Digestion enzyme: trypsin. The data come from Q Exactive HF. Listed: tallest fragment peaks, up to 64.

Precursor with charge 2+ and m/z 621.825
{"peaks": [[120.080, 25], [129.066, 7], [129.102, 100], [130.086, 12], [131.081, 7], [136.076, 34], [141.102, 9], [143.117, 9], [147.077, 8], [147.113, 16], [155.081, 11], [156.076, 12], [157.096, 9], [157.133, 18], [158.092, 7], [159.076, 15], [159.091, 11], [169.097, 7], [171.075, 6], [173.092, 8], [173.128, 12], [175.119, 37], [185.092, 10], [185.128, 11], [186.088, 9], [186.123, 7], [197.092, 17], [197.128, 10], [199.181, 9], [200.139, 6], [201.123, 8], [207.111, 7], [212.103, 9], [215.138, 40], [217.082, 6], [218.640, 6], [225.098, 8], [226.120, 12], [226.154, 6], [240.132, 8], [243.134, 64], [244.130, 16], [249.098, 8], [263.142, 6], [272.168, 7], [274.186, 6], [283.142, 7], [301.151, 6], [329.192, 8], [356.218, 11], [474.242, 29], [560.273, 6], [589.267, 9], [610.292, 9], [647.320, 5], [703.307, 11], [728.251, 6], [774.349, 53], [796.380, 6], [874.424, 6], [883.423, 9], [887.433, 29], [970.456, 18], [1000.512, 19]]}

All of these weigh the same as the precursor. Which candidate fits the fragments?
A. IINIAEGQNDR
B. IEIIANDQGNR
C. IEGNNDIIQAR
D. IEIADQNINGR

Chosen: B (IEIIANDQGNR).

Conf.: secure, 99%
Peaks accounted for:
ion	m/z
y1	175.119
y4	474.242
y5	589.267
y6	703.307
y7	774.349
y8	887.433
y9	1000.512
b2	243.134
b3	356.218
y1-17	158.092
a2	215.138